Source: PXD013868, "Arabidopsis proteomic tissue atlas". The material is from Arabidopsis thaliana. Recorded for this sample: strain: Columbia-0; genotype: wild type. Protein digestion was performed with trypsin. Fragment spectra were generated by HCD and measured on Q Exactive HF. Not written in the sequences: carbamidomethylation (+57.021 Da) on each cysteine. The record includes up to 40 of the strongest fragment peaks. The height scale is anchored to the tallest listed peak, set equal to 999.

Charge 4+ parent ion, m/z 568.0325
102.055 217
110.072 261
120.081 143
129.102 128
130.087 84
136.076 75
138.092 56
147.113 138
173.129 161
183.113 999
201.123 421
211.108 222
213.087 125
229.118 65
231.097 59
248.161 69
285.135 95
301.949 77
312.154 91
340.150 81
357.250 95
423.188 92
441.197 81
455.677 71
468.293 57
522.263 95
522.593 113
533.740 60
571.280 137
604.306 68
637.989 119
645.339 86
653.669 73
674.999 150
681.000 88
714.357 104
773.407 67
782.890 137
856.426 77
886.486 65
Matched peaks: a2 = 201.123, imm H = 110.072, b2-H2O = 211.108, a1 = 102.055, imm F = 120.081, y1 = 147.113, y14³⁺ = 571.280, y13²⁺ = 782.890, y1-H2O = 129.102, int(ET-H2O) = 213.087, y16³⁺ = 637.989, y13³⁺ 13C = 522.593, y12²⁺ = 714.357, y13³⁺ = 522.263, int(FH) = 285.135, y17³⁺ = 681.000, y5 = 645.339, y1-NH3 = 130.087, b3-H2O = 340.150, b4-H2O = 441.197, y14²⁺ = 856.426, y2 = 248.161, y15³⁺ = 604.306, y6 = 773.407, b2 = 229.118, y7 = 886.486, int(ET) = 231.097
Hits:
* EVETVFHEFGHALQHM(+15.99)LTK | 0.99
Mods: oxidation on M16
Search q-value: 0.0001
Neutral mass: 2268.101 Da
Order taken from the database: E1-V2, E8-A12, H15-L17